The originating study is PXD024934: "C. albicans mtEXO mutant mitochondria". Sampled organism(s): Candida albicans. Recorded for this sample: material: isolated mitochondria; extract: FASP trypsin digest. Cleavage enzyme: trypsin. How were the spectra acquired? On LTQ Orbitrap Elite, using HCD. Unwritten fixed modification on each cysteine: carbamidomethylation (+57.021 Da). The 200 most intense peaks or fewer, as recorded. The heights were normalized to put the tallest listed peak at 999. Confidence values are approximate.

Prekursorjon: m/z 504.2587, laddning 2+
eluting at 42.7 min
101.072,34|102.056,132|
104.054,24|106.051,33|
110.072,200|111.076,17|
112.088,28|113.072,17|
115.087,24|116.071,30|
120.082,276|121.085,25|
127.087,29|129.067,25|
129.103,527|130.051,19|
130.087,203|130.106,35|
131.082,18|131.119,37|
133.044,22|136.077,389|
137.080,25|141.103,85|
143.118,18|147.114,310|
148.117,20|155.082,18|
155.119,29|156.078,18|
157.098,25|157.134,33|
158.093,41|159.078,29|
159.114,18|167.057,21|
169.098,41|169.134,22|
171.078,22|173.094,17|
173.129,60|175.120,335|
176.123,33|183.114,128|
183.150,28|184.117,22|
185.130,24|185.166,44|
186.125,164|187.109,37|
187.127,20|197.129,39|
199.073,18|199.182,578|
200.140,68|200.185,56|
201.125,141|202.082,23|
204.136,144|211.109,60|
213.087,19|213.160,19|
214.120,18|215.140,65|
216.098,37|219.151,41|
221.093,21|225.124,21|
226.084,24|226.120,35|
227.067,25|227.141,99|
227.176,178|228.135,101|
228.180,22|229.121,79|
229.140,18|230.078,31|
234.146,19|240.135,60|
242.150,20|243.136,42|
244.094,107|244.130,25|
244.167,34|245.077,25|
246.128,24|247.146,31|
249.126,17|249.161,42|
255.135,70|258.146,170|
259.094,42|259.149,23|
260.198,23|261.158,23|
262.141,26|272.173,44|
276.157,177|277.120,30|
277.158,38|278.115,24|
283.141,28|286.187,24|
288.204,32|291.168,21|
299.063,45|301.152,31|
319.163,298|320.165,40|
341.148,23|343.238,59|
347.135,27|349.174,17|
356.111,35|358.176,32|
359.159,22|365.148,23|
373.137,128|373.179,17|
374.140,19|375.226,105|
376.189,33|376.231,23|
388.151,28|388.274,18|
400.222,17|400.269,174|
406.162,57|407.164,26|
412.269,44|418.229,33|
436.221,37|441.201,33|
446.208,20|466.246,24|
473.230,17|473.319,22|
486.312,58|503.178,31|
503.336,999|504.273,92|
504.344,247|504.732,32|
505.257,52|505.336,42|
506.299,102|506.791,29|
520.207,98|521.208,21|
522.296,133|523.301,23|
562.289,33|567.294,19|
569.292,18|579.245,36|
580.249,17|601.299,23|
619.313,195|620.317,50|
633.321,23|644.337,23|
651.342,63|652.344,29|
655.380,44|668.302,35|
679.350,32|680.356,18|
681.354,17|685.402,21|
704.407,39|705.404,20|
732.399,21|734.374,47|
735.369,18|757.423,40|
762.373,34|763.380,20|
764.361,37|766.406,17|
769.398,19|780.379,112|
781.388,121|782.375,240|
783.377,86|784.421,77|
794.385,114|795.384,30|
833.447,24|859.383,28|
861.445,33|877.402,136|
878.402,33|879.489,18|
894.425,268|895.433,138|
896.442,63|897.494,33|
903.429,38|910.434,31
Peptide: INEEFVEK
Match confidence: high
PTMs: none
Molecular formula: C45H70N10O16
Monoisotopic mass: 1006.4971 Da
Mass error: +5.7 ppm
Explained intensity: 29%
Backbone bonds with an ion: 7 of 7
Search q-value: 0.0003
Protein: Small ribosomal subunit protein mS29 (CAALFM_C602370CA, A0A1D8PPW1)
Protein positions: 149-156
Explained peaks: {"102.056": "E immonium", "120.082": "F immonium", "121.085": "F immonium isotope", "129.103": "y1-H2O", "130.087": "y1-NH3", "130.106": "y1-H2O isotope", "147.114": "y1", "148.117": "y1 isotope", "200.140": "a2", "211.109": "b2-NH3", "228.135": "b2", "229.140": "b2 isotope", "258.146": "y2-H2O", "259.149": "y2-H2O isotope", "276.157": "y2", "277.158": "y2 isotope", "358.176": "int(EFV-H2O)", "373.137": "int(NEE)", "374.140": "int(NEE) isotope", "375.226": "y3", "376.189": "int(EFV)", "376.231": "y3 isotope", "388.151": "int(EEF-H2O)", "406.162": "int(EEF)", "407.164": "int(EEF) isotope", "520.207": "int(NEEF)", "521.208": "int(NEEF) isotope", "522.296": "y4", "523.301": "y4 isotope", "651.342": "y5", "652.344": "y5 isotope", "762.373": "y6-H2O", "763.380": "y6-H2O isotope", "780.379": "y6", "877.402": "y7-NH3", "878.402": "y7-NH3 isotope", "894.425": "y7", "895.433": "y7 isotope", "896.442": "y7 2nd isotope"}